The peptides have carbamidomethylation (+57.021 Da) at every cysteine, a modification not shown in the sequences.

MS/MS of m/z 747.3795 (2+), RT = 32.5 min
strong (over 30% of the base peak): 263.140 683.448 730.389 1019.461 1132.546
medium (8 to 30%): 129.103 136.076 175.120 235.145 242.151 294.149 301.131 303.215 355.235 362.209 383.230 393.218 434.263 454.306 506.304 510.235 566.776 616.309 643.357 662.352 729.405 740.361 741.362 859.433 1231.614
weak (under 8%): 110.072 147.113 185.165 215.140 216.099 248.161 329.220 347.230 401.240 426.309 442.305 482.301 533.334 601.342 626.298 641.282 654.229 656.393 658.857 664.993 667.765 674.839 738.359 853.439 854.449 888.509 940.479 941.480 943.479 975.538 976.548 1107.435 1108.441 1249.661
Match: YVVLCESPQDKR 99%
Modifications: only the fixed ones; Intensity explained: 44%; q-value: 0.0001; Source protein: TBC1 domain family member 15 (TBC1D15, Q8TC07); Protein's organism: Homo sapiens; Measured neutral mass: 1492.744 Da
Identified fragments:
1019.461,y8
263.140,b2
730.389,y6
1132.546,y9
235.145,a2
303.215,y2
362.209,b3
1231.614,y10
175.120,y1
616.309,y10++
859.433,y7
566.776,y9++
136.076,immonium Y
643.357,y5
510.235,y8++

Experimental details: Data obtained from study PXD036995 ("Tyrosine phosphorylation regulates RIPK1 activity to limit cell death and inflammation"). Sample species: Homo sapiens. The sample: strain: HEK293T; material: cells; genotype: overexpression of Flag-tagged human RIPK1; treatment: anti-Flag pull-down of Flag-RIPK1; extract: anti-Flag immunoprecipitate, in-gel tryptic digest. Peptides were generated by digestion with trypsin. Tandem mass spectra were obtained on Orbitrap Fusion by means of HCD fragmentation.